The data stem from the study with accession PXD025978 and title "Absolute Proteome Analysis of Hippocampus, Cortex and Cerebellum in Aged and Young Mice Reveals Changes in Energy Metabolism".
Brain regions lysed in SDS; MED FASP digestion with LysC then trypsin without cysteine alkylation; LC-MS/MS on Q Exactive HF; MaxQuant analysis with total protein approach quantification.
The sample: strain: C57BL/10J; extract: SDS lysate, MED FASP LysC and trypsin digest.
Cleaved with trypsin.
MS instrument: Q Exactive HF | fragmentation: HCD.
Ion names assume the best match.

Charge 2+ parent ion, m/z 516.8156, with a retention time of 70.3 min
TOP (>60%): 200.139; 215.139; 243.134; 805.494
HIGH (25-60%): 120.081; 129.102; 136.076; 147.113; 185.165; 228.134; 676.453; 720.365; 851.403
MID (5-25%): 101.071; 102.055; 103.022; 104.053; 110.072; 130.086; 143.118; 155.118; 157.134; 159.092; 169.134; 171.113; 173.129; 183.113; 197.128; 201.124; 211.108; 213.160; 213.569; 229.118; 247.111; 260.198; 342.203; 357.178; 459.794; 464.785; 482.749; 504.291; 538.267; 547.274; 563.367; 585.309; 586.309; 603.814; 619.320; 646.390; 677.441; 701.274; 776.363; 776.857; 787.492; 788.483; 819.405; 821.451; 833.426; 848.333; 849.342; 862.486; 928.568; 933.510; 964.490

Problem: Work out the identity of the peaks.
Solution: a2 at 200.139 | y6 at 805.494 | F immonium at 120.081 | y5 at 676.453 | b2 at 228.134 | y1-18 at 129.102 | y1 at 147.113 | y4 at 563.367 | y1-17 at 130.086 | E immonium at 102.055 | y6-18 at 787.492 | b3 at 357.178 | y7^2+ at 459.794 | y2 at 260.198 | b2-17 at 211.108

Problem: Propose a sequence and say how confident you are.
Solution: NLEIFRLK 99%

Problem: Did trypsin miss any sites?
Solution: 1 left uncut: after R6.

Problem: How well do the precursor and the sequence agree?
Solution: theoretical_mz=516.8137; error=+3.8 ppm.